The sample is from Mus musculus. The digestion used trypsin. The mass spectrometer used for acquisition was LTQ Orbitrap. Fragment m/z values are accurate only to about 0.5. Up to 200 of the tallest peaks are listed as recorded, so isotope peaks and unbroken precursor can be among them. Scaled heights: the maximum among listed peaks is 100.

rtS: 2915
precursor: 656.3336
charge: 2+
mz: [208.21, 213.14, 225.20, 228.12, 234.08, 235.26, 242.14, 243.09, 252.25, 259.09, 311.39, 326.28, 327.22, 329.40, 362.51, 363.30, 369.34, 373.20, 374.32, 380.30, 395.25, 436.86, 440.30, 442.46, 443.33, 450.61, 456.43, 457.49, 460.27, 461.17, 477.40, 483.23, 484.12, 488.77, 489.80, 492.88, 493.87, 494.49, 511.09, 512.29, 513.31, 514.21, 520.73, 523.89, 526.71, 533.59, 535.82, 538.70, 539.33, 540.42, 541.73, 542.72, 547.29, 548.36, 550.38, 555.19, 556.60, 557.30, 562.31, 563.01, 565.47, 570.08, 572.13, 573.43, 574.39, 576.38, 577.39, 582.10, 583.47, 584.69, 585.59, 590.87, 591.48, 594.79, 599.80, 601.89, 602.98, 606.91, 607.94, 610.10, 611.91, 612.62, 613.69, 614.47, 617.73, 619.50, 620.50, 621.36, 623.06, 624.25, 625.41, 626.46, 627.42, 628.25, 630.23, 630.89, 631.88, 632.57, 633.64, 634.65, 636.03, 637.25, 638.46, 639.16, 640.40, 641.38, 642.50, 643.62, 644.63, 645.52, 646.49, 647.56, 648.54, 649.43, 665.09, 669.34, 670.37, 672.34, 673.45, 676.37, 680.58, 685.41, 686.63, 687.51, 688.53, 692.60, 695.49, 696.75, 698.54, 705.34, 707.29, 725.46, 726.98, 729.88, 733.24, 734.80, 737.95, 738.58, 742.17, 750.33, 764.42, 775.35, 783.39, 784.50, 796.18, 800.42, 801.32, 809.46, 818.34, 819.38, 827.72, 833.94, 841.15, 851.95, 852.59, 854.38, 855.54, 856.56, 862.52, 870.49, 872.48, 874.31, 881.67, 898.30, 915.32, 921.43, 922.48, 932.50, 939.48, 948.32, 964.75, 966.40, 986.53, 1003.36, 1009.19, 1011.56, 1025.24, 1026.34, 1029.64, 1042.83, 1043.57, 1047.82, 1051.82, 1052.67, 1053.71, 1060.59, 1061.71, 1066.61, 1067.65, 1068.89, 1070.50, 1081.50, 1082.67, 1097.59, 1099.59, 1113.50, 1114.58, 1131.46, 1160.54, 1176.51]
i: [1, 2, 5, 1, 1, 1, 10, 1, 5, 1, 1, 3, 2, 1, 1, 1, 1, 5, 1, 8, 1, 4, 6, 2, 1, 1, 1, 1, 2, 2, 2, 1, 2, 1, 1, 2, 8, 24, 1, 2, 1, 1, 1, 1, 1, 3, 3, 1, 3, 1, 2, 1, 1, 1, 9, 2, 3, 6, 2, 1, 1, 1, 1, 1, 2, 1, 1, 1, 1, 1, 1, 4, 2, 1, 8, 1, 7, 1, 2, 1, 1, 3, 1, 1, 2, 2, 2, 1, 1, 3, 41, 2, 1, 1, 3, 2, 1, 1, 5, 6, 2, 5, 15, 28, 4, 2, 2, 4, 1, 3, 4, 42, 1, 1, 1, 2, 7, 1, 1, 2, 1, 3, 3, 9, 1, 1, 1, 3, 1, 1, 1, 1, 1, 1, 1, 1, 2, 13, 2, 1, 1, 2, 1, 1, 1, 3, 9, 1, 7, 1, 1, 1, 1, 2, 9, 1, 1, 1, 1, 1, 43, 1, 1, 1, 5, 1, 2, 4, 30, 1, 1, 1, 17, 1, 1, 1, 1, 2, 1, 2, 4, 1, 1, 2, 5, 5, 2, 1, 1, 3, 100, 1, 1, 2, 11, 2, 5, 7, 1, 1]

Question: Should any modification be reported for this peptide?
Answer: Yes, modified as follows: a heavy SILAC label on R11.

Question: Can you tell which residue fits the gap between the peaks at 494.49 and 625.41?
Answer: For a gap of 130.92, the match is methionine (M), with residue mass 131.04.

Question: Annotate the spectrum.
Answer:
252.25 y2 +AR[Label:13C(6)]
380.30 y3 +Q
494.49 y4 +N
625.41 y5 +M
738.58 y6 +L
852.59 y7 +N
939.48 y8 +S
1070.50 y9 +M
242.14 b2 +IQ
373.20 b3 +M
574.39 b5 +SN
687.51 b6 +L
818.34 b7 +M
932.50 b8 +N
1060.59 b9 +Q
1131.46 b10 +A
225.20 b2-NH3
557.30 b5-NH3
670.37 b6-NH3
800.42 b7-H2O
801.32 b7-NH3
1043.57 b9-NH3
1114.58 b10-NH3
647.56 prec-H2O^2+
374.32 b3 isotope
626.46 y5 isotope
688.53 b6 isotope
819.38 b7 isotope
1061.71 b9 isotope

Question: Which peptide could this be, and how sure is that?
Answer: IQMSNLMNQAR[Label:13C(6)] - very high, 99%

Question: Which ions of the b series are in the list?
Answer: b2, b3, b5, b6, b7, b8, b9 and b10.

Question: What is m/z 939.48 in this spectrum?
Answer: Ion: y8. m/z: 939.48. Corresponds to the last 8 residues (SNLMNQAR), charge 1+.